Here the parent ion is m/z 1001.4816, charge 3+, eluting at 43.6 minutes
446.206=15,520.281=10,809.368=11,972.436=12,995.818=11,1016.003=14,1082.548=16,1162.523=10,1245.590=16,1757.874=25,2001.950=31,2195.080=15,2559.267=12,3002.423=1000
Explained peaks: y9 at 1082.548, y10 +Y at 1245.590, y19++ at 1016.003, b4 at 446.206, b7 +SYI at 809.368, b8 +Y at 972.436, parent-NH3+++ at 995.818, parent at 3002.423
Candidate: KN(-17.03)GYSYIYGTGDAATVLYAEDKYDITK
Chance of being right: 35%
Not ruled out: something unlisted, probability 65%
Neutral mass: 3001.423 Da

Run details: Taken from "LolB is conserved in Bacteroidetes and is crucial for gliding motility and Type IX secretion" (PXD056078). The sample is from Flavobacterium johnsoniae. Protease used: trypsin. The instrument was timsTOF Pro.